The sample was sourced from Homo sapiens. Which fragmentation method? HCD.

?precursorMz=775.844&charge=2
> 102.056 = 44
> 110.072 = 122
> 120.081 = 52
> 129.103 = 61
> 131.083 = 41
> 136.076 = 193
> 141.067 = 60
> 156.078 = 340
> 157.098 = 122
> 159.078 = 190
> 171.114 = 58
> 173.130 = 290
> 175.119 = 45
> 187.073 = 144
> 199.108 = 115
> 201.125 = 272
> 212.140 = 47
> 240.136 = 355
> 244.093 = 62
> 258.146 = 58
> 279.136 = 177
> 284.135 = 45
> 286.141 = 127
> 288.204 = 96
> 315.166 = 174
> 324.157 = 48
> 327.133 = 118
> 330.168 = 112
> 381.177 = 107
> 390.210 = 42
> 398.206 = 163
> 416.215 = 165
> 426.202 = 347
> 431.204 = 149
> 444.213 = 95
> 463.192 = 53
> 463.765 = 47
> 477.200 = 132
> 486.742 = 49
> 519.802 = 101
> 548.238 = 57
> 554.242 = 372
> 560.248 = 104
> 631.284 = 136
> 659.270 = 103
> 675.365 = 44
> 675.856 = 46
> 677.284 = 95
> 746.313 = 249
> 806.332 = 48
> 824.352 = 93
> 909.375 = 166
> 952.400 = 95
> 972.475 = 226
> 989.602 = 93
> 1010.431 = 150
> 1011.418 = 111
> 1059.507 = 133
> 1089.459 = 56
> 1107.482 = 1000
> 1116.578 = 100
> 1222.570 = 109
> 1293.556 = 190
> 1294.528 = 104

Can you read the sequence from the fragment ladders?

Precursor: m/z 775.844; charge: 2+; neutral mass: 1549.673 Da.

The y series goes from the C-terminus, and its starting value is water plus a proton (19.018):
y1 156.078: +137.060 = H
y2 284.135: +128.057 = Q
y3 431.204: +147.069 = F
y4 560.248: +129.044 = E
y5 631.284: +71.036 = A
y6 746.313: +115.029 = D
y7 909.375: +163.062 = Y
y8 1010.431: +101.056 = T
y9 1107.482: +97.051 = P
y ion 1293.556: +186.074 = a gap that may be W, or A + D, or E + G (this step gives no order)
Taking the last y ion from MH+ leaves 257.12 = a gap that may be A + W, or E + K (this step gives no order)

b ladder as read from the N-terminus, with a proton (1.007) as the base:
b2 159.078: +158.071 = a gap that may be A + S, or G + T (this step gives no order)
b3 258.146: +99.068 = V
b4 315.166: +57.020 = G
b5 444.213: +129.047 = E

From these steps alone: {158.071}VGEPTYDAEFQH.

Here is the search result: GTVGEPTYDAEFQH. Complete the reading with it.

158.071 Da is GT, whose residues add up to 158.069.
Whole peptide: calculated 1549.669 Da, measured 1549.673.

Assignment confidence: very likely, 90%
What each peak is:
immonium E	102.06
immonium H	110.07
immonium F	120.08
internal VG-CO	129.10
a2	131.08
immonium Y	136.08
b2-H2O	141.07
y1	156.08
internal VG	157.10
b2	159.08
internal PT-CO	171.11
internal TV-CO	173.13
internal GE	187.07
internal PT	199.11
internal TV	201.13
b3-H2O	240.14
b3	258.15
y2	284.14
internal VGE	286.14
b4	315.17
a5	416.22
b5-H2O	426.20
y3	431.20
b5	444.21
internal PTYD	477.20
internal PTYDA	548.24
y9++	554.24
y4	560.25
y5	631.28
internal PTYDAE	677.28
y6	746.31
y7	909.38
y8	1010.43
y9-H2O	1089.46
y9	1107.48
y11	1293.56